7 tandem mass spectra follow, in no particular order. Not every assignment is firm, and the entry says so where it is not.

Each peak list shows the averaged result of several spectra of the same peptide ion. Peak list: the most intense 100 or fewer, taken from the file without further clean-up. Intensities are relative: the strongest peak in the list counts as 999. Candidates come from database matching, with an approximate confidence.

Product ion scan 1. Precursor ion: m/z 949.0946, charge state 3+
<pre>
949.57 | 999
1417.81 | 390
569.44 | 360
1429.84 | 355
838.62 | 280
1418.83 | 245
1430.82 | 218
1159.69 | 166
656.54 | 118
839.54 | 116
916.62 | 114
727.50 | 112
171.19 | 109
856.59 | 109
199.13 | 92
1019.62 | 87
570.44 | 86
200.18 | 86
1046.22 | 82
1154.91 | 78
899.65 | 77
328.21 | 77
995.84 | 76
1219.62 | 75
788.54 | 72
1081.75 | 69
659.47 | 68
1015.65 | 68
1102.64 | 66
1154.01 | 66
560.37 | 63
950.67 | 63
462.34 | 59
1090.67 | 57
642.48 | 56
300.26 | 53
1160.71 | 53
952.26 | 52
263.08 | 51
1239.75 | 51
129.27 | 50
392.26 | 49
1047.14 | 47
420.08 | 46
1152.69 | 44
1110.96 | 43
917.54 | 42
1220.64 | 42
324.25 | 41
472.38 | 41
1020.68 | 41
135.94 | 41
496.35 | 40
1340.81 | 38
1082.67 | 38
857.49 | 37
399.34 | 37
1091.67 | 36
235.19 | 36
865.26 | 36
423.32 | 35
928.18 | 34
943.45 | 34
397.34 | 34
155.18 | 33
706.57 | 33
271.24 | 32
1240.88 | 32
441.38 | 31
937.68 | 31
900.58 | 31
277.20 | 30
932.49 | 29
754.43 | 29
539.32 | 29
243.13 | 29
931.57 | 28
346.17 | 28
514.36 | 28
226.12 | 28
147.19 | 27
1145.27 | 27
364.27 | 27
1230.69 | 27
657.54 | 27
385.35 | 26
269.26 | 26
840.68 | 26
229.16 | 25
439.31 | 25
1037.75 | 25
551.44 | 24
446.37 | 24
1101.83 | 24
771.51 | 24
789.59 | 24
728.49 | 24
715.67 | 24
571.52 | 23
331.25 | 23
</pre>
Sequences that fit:
* FDEM(+15.99)SETSSSHGGHTSAGSVPVQELPR - 99%
Calculated mass: 2844.2621 Da; Matched intensity: 21%; Cleavages seen: 17 of 26; Order taken from the database: F1-D2, T7-S8, H11-G12, G13-H14, G18-S19, P21-V22, L25-R27
Fragment matches:
  838.62 y7
  656.54 b12++
  839.54 y7 iso1
  1046.22 y21++
  1081.75 y10
  1102.64 b22++
  1154.01 y23++
  642.48 y5
  952.26 y19++
  263.08 b2
  1239.75 y12
  392.26 b3
  1152.69 y11
  1110.96 y22++
  496.35 y4-H2O
  1340.81 y13
  1082.67 y10 iso1
  235.19 a2
  865.26 y17++
  1240.88 y12 iso1
  937.68 y8
  539.32 b4
  514.36 y4
  1145.27 y23-H2O++
  364.27 a3
  385.35 y3

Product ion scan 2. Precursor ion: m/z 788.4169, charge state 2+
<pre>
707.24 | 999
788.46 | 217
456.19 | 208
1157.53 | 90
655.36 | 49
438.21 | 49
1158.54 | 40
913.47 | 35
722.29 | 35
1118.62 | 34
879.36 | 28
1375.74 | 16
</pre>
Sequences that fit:
* ISAFDEEEAKPIVK - 90%
Calculated mass: 1574.8192 Da; Matched intensity: 27%; Cleavages seen: 5 of 13; Order taken from the database: I1-S2, A3-F4, D5-E6, A9-K10, P11-K14
Fragment matches:
  456.19 y4
  1157.53 y10
  655.36 y6
  438.21 y4-H2O
  1158.54 y10 iso1
  913.47 y8
  1375.74 y12

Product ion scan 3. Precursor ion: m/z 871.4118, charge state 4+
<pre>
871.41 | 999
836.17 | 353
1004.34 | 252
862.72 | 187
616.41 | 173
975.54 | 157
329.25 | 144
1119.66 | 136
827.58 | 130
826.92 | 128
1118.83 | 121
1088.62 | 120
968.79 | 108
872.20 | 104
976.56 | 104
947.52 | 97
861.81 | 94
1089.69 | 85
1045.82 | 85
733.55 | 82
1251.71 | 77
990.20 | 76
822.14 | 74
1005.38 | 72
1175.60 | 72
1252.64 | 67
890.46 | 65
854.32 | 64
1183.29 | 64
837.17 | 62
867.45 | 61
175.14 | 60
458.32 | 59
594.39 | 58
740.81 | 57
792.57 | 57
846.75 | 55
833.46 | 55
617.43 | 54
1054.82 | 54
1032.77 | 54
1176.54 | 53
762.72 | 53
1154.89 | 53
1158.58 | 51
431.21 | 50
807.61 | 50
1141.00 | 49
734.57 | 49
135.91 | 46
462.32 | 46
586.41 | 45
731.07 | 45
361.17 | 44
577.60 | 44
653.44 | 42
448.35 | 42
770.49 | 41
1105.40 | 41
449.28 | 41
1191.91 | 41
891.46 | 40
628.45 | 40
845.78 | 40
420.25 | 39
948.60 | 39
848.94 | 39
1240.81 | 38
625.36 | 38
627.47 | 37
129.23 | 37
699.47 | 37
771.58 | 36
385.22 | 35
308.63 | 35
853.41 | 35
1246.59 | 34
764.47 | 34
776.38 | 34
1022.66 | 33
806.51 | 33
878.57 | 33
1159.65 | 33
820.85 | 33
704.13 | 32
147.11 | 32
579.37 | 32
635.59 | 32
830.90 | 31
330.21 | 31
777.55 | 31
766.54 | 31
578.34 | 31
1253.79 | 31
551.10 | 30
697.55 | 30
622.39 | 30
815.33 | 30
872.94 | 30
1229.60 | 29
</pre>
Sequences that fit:
* GIADRDRDQLLGSWSPPAATEAGNGGGGC(+57.02)PASWR - 99%
Calculated mass: 3481.6182 Da; Matched intensity: 30%; Cleavages seen: 19 of 33; Order taken from the database: G1-D6, R7-L11, G12-S13, P16-A18, N24-G25, P30-A31
Fragment matches:
  836.17 b15++
  1004.34 b19++
  616.41 y5
  329.25 a4
  968.79 b18++
  947.52 y9
  1175.60 y12
  890.46 y8
  1183.29 b23++
  175.14 y1
  792.57 b14++
  833.46 y7
  617.43 y5 iso1
  1054.82 b20++
  1176.54 y12 iso1
  1154.89 b22++
  1158.58 y12-NH3
  361.17 y2
  448.35 y3
  891.46 y8 iso1
  628.45 b6
  948.60 y9 iso1
  627.47 b11++
  699.47 b13++
  1246.59 y13
  776.38 y6
  1159.65 y12-NH3 iso1
  1229.60 y13-NH3

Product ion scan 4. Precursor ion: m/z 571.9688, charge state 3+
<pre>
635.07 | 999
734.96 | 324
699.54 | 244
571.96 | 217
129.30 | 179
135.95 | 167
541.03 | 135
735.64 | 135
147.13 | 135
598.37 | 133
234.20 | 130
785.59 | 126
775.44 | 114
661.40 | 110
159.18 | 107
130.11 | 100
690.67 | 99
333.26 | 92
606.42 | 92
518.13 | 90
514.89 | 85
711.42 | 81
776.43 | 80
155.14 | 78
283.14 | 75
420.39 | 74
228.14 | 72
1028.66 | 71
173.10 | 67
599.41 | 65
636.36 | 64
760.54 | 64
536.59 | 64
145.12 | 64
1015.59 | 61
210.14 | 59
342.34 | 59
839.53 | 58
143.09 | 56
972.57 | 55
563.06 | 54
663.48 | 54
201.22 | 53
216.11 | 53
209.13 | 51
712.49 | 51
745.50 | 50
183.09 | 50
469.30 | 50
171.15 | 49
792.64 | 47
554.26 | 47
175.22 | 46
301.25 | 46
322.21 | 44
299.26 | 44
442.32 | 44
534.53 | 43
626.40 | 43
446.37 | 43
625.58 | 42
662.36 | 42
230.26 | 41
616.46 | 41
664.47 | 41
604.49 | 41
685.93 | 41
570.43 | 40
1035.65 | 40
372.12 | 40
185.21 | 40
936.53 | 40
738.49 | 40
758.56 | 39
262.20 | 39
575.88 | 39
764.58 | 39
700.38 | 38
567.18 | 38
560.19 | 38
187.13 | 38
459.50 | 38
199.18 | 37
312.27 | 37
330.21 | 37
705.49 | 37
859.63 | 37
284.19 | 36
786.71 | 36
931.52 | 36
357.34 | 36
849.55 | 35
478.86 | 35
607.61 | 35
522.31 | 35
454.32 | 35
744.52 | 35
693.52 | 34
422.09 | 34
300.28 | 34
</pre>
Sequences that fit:
* GSTAEPRPGGVVWSVSK - 99%
Calculated mass: 1712.8846 Da; Matched intensity: 36%; Cleavages seen: 10 of 16; Order taken from the database: G1-S2, A4-E5, P6-R7, P8-V11
Fragment matches:
  635.07 y12++
  734.96 y14++
  699.54 y13++ or b7
  147.13 y1
  234.20 y2
  785.59 y15++
  775.44 b16-H2O++
  159.18 imm W
  333.26 y3
  606.42 y5
  420.39 y4
  228.14 b3-H2O
  145.12 b2
  1015.59 y10
  705.49 y6
  607.61 y5 iso1

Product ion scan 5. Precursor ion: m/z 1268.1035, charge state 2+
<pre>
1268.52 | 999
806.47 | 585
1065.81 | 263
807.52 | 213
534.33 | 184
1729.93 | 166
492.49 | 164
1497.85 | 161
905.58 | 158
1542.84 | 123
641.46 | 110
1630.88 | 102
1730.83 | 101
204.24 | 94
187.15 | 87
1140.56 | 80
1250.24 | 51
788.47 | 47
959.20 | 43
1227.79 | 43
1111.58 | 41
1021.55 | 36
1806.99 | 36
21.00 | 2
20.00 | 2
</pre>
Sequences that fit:
* IGELSTEGNHTGSIYAVSWSPDSK - 60%
Fragment matches:
  806.47 y7
  807.52 y7 iso1
  1729.93 b17
  1497.85 y14
  905.58 y8
  1542.84 b15-NH3
  1630.88 b16
  1730.83 b17 iso1
  788.47 y7-H2O
  959.20 y18-H2O++
  1111.58 a11
  1021.55 b10-NH3

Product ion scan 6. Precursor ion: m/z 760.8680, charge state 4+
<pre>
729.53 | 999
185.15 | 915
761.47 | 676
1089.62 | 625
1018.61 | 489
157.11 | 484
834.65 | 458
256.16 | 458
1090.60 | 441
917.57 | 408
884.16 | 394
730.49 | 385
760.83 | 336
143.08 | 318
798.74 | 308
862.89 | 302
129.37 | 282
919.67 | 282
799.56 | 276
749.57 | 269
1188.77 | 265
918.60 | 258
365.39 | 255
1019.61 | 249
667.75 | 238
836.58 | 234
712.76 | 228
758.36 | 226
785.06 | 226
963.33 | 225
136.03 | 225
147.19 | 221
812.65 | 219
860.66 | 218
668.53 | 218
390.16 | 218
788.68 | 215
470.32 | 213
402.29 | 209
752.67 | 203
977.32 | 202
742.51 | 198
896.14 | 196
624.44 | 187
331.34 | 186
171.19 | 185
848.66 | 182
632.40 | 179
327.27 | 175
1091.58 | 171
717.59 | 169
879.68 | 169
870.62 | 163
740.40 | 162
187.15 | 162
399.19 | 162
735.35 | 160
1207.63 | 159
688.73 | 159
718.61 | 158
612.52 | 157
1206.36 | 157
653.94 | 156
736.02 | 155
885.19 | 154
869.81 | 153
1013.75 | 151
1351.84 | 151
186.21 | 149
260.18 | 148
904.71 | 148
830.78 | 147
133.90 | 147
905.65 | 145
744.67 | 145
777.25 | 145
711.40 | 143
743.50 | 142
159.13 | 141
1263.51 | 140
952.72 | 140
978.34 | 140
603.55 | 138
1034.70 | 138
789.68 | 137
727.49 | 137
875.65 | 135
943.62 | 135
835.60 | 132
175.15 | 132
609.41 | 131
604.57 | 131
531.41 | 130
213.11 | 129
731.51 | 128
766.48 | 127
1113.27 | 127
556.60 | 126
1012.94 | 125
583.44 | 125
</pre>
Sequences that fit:
* IAAVC(+57.02)N(+0.98)DASIAHAEHQYVATGMPTEAALK - 90%
* IAAVC(+57.02)NDASIAHAEHQ(+0.98)YVATGMPTEAALK - 10%
The doubt is over which residue is modified.
Calculated mass: 3039.4430 Da; Matched intensity: 39%; Cleavages seen: 18 of 28; Order taken from the database: I1-A2, V4-N6, D7-A8, S9-H15
Fragment matches (top candidate):
  729.53 y7
  185.15 b2
  1089.62 y11
  1018.61 y10
  157.11 a2
  256.16 b3
  1090.60 y11 iso1
  917.57 y9
  730.49 y7 iso1
  1188.77 y12
  918.60 y9 iso1
  365.39 y7++
  1019.61 y10 iso1
  836.58 b16-H2O++
  136.03 imm Y
  147.19 y1
  860.66 y8
  402.29 y4
  331.34 y3
  632.40 y6
  327.27 a4
  740.40 y14++
  1207.63 b12-NH3
  1206.36 y23++
  1351.84 y13
  260.18 y2
  531.41 y5
  1113.27 y21++

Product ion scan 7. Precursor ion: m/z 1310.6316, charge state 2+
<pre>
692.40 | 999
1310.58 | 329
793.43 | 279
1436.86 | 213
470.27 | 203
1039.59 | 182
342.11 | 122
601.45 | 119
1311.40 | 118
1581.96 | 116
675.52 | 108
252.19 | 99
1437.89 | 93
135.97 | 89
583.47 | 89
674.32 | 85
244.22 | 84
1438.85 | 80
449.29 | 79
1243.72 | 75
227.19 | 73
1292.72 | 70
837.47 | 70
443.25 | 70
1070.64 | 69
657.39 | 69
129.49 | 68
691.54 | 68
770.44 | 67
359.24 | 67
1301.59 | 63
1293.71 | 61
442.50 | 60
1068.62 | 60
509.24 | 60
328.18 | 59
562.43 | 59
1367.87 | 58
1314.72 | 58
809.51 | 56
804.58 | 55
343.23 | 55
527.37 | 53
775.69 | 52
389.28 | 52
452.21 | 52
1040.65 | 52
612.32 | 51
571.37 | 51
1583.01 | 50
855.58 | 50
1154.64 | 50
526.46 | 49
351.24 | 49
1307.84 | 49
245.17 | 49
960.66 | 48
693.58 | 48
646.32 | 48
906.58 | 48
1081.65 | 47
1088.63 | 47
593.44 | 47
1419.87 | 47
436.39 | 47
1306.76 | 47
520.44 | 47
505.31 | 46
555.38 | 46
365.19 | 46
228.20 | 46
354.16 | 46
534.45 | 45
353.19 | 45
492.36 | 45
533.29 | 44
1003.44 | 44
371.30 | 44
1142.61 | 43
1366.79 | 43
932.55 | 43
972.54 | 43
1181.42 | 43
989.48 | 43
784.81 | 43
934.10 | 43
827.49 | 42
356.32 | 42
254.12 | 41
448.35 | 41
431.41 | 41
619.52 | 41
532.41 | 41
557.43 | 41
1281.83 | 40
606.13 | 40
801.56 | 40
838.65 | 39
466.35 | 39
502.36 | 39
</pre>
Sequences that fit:
* HNISASGGLSDPAVATGISDLMYESK - 90%
Calculated mass: 2619.2486 Da; Matched intensity: 19%; Cleavages seen: 11 of 25; Order taken from the database: H1-N2, S4-L9, S10-D11, P12-V14, G17-I18, S19-D20, Y23-K26
Fragment matches:
  1039.59 b11
  1581.96 y15
  252.19 b2
  135.97 imm Y
  1243.72 y11
  837.47 b9
  657.39 y5
  770.44 y6
  1068.62 y9-NH3
  1314.72 y12
  809.51 a9
  1040.65 b11 iso1
  1583.01 y15 iso1
  526.46 y4
  906.58 b10-H2O
  593.44 b6-NH3
  1306.76 b14
  505.31 b5-H2O
  365.19 b3
  1142.61 y10
  972.54 y8
  838.65 b9 iso1

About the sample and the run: Sample: Zea mays. Fragmentation type: HCD. Expect fragment mass errors of up to 0.5 m/z.